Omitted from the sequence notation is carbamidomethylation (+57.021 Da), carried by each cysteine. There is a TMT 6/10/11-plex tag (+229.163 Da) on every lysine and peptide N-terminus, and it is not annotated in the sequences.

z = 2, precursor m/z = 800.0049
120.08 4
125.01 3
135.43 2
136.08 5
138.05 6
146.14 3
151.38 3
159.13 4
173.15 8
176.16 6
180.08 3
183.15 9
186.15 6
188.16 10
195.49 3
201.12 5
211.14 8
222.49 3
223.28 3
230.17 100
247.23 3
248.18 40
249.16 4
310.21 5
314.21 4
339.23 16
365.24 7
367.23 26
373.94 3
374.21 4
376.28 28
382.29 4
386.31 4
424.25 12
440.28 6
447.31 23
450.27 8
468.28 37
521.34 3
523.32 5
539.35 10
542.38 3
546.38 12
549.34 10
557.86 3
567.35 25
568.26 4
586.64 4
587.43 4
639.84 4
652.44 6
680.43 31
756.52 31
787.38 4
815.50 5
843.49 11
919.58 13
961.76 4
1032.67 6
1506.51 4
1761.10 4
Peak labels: 376.28 [y(1)] | 447.31 [y(2)] | 546.38 [y(3)] | 756.52 [y(5)] | 919.58 [y(6)] | 1032.67 [y(7)] | 367.23 [b(1)] | 468.28 [b(2)] | 567.35 [b(3)] | 680.43 [b(4)] | 843.49 [b(5)] | 557.86 [y(8)-NH3²⁺] | 450.27 [b(2)-H2O] | 549.34 [b(3)-H2O] | 339.23 [a(1)] | 440.28 [a(2)] | 539.35 [a(3)] | 652.44 [a(4)] | 815.50 [a(5)] | 183.15 [internal PL-CO] | 201.12 [internal TV] | 211.14 [internal PL] | 310.21 [internal PLV] | 314.21 [internal TVL] | 374.21 [internal LYP] | 136.08 [Imm-Y] | 230.17 [cleaved tag]
Rank 1: HTVLYPLVAK, 0.99
Elemental formula: C71[13C]8H129N15[15N]2O17 | Calculated mass: 1597.9961 Da | Precursor error: -0.6 ppm | Intensity explained: 70% | Bonds covered: 8 of 9 | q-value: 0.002 | Taxon: Rattus norvegicus | Residues whose order the peaks leave open: P6-L7

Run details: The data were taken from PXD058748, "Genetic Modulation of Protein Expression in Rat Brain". Organism: Rattus norvegicus. Brain proteomes of two parental rat strains and 29 HXB/BXH recombinant inbred strains were profiled by TMT-based proteomics to map genetic regulation of protein expression. Runs are fractions of pooled TMT-labelled samples, so individual strains are mixed within each run. The sample: material: whole brain. Enzyme used for proteolysis: trypsin. Acquisition details: instrument Orbitrap Fusion, fragmentation HCD.